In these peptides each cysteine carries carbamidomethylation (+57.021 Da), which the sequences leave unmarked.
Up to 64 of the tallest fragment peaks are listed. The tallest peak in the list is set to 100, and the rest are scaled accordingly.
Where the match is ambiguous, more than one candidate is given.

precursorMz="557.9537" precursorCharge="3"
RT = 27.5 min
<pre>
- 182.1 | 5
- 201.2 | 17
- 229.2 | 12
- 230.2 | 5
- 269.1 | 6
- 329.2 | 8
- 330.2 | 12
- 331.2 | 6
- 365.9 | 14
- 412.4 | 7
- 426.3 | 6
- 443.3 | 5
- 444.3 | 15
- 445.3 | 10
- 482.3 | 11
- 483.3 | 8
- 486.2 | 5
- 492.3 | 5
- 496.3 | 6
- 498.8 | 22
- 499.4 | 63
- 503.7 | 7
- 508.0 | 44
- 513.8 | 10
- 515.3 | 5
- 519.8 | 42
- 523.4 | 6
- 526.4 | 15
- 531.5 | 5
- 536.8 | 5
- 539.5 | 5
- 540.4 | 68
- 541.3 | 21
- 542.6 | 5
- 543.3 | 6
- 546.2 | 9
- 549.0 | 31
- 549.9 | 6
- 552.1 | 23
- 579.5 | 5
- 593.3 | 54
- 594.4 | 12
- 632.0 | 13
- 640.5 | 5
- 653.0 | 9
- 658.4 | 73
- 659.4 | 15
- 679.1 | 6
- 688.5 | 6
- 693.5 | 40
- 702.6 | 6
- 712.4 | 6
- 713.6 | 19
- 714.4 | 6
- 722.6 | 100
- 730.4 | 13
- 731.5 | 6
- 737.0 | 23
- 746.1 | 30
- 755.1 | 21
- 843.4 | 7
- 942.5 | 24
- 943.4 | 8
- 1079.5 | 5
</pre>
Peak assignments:
y1	182.1
a2	201.2
b2	229.2
y2	269.1
y6++	365.9
y13+++	482.3
y4	496.3
y9-H2O++	498.8
y9++	508.0
a5	515.3
y14+++	519.8
b10++	540.4
b5	543.3
precursor-H2O+++	552.1
y5	593.3
y5 iso1	594.4
b12++	653.0
b6	658.4
b6 iso1	659.4
y12++	679.1
b13-H2O++	693.5
b13++	702.6
y6-H2O	712.4
y13-H2O++	713.6
y13++	722.6
y6	730.4
y6 iso1	731.5
b14-H2O++	737.0
b14++	746.1
b8	843.4
b9	942.5
b9 iso1	943.4
b10	1079.5
Best candidate: N(deam)ISARDQGVHPKVSY (secure, 98%)
Formula: C72H114N22O24
Precursor error: +1.0 ppm
Explained intensity: 69%
Cleavages seen: 12 of 14
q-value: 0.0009
Protein: Protocadherin Fat 4 (FAT4, Q6V0I7)
Position in protein: 551-565
Organism: Homo sapiens
Measured neutral mass: 1670.839 Da
Residues whose order the peaks leave open: A4-R5, Q7-G8

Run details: Sample origin: Homo sapiens. Experimental condition: method: Orbitrap Fusion Lumos, chymotrypsin digest, CID. For digestion, chymotrypsin was used. Fragment ions were generated by CID. The fragment scans are low resolution (about ±0.5 m/z).